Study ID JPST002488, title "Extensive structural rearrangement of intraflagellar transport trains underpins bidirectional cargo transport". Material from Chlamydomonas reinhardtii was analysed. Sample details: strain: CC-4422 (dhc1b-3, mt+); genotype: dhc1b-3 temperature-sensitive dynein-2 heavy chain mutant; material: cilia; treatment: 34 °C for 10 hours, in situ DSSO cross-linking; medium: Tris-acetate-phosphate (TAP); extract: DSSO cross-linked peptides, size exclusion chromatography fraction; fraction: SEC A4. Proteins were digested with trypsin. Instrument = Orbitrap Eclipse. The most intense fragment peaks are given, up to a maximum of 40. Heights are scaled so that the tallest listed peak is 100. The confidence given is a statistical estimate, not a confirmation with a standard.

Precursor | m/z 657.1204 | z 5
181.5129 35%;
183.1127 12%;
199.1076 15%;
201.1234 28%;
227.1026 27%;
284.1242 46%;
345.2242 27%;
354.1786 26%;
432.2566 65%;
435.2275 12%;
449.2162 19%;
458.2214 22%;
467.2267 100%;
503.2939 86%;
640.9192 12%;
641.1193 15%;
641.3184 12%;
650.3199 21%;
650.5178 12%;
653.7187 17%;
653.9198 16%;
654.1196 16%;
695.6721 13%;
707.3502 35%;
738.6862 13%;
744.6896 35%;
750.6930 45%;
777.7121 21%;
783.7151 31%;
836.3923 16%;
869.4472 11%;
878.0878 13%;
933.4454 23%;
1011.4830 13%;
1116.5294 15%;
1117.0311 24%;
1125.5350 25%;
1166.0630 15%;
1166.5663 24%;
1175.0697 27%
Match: EVETLFHEFGHALQHMLTEVPEGM[Oxidation]ASGIR
Conf.: very likely
Also possible: none
Chemical formula: C144H221N39O45S2; Calculated monoisotopic mass: 3280.5645 Da; Share of listed intensity explained: 78%; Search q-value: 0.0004; Source protein: oligopeptidase A (CHLRE_13g572900v5, A0A2K3CZT0); Residues: 553-581; Protein's organism: Chlamydomonas reinhardtii; Neutral mass: 3280.566 Da; Stretches of unproven order: E1-E19, G27-R29
Peak assignments: internal-PE-CO 199.11, a2 201.12, internal-PE 227.10, internal-PEG 284.12, y3 345.22, y7^2+ 354.18, y4 432.26, y9-CH4SO^2+ 435.23, y9-H2O^2+ 458.22, y9^2+ 467.23, y5 503.29, precursor-NH3^5+ 653.72, precursor-NH3^5+ 13C 653.92, precursor-NH3^5+ 13C2 654.12, y7 707.35, b19^3+ 750.69, b20^3+ 783.72, y8 836.39, y9-CH4SO 869.45, b23^3+ 878.09, y9 933.45, b19-H2O^2+ 1116.53, b19-NH3^2+ 1117.03, b19^2+ 1125.54, b20-H2O^2+ 1166.06, b20-NH3^2+ 1166.57, b20^2+ 1175.07